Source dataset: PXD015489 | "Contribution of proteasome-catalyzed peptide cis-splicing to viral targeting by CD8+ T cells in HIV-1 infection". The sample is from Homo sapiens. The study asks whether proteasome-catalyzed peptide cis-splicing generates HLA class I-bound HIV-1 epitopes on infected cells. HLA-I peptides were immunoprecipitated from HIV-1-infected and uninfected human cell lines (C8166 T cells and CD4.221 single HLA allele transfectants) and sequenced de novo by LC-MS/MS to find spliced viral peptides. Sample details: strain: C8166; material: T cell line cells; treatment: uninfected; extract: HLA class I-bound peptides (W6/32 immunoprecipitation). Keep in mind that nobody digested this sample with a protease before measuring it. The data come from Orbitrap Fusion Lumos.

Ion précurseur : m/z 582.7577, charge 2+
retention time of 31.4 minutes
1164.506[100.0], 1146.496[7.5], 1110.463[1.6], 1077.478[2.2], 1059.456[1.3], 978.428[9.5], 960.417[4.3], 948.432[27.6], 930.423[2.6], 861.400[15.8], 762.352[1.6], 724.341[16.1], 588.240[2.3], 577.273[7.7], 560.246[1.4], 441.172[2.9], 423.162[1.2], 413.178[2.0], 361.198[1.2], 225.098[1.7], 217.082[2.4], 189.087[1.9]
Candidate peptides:
1) SESHFSERW (99%)
Modified residues: none
Molecular formula: C51H69N15O17
Calculated monoisotopic mass: 1163.4996 Da
Organism: Homo sapiens
Measured neutral mass: 1163.501 Da
Residues the ladder does not order: S6-E7
Peak labels: 189.087 [a2+] | 217.082 [b2+] | 225.098 [internal SH] | 361.198 [y2+] | 413.178 [a4+] | 423.162 [b4-H2O+] | 441.172 [b4+] | 560.246 [y4-NH3+] | 577.273 [y4+] | 588.240 [b5+] | 724.341 [y5+] | 861.400 [y6+] | 930.423 [y7-H2O+] | 948.432 [y7+] | 960.417 [b8+] | 1059.456 [y8-H2O+] | 1077.478 [y8+] | 1164.506 [parent+]